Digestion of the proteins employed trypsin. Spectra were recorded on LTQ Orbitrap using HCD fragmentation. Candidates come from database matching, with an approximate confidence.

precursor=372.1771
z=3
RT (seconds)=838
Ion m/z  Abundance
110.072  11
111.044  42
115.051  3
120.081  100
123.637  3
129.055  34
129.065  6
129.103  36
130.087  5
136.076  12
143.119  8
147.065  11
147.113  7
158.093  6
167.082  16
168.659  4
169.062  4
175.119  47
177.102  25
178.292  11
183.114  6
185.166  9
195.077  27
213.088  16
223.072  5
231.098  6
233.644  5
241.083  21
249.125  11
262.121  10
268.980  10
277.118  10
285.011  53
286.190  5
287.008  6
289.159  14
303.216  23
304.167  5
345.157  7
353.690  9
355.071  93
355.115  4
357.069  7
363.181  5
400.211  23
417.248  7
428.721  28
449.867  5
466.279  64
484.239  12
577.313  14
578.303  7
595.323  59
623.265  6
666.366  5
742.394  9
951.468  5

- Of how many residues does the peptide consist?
  Its length is 9 residues.

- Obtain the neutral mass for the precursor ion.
  It is 1113.509 Da, since (m/z − 1.00728) × 3 gives that value.

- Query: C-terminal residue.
  Arginine, symbol R.

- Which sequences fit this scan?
  EEGGFEYKR
ID confidence: near certain, 99%

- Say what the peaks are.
  115.051  int(GG)
120.081  imm. F
136.076  imm. Y
158.093  y1-NH3+
175.119  y1+
231.098  a2+
233.644  y3++
241.083  b2-H2O+
249.125  int(FE-CO)
262.121  int(GGF)
277.118  int(FE)
286.190  y2-NH3+
289.159  y4-H2O++
303.216  y2+
400.211  y6++
428.721  y7++
466.279  y3+
484.239  y8-H2O++
577.313  y4-H2O+
595.323  y4+
742.394  y5+